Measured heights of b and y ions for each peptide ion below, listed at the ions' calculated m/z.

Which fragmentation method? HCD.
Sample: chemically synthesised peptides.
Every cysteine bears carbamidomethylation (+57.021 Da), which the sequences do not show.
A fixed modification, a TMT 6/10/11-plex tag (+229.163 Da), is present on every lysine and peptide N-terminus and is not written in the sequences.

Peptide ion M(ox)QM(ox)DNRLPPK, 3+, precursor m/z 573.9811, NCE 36
285.694 <90> (y3^2+)
376.276 <100> (y1)
377.206 <10> (b1)
420.287 <20> (y5^2+)
473.328 <120> (y2)
477.308 <1000> (y6^2+)
519.239 <20> (b6^2+)
534.822 <30> (y7^2+)
570.381 <280> (y3)
672.369 <20> (y9^2+)
683.465 <80> (y4)
767.327 <50> (b4)

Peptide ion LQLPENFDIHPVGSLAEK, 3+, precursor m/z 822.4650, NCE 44
343.254 <420> (b1)
376.276 <320> (y1)
471.313 <1000> (b2)
505.318 <170> (y2)
576.355 <200> (y3)
584.397 <670> (b3)
681.450 <20> (b4)
689.440 <80> (y4)
776.472 <50> (y5)
810.492 <150> (b5)
833.493 <230> (y6)
924.535 <120> (b6)
932.561 <80> (y7)
1029.614 <190> (y8)
1071.604 <30> (b7)
1186.631 <340> (b8)
1299.715 <30> (b9)

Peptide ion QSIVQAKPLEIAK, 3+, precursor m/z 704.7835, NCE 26
358.229 <67> (b1)
376.276 <67> (y1)
447.313 <67> (y2)
558.345 <67> (b3)
560.397 <133> (y3)
607.387 <1000> (b7^2+)
664.439 <67> (y8^2+)
712.456 <200> (b9^2+)
728.469 <133> (y9^2+)
776.977 <200> (b10^2+)
778.003 <200> (y10^2+)
833.519 <133> (b11^2+)
878.061 <267> (y12^2+)
899.576 <400> (y6)

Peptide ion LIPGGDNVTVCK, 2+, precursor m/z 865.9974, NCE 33
343.254 <940> (b1)
376.276 <90> (y1)
456.338 <1000> (b2)
536.306 <190> (y2)
610.413 <10> (b4)
635.375 <70> (y3)
638.332 <70> (y10^2+)
694.874 <20> (y11^2+)
736.422 <90> (y4)
782.461 <50> (b6)
835.491 <20> (y5)
896.504 <20> (b7)
949.534 <70> (y6)
995.572 <10> (b8)
1096.620 <10> (b9)
1121.582 <20> (y8)
1178.604 <20> (y9)
1195.688 <10> (b10)
1275.656 <260> (y10)
1388.740 <30> (y11)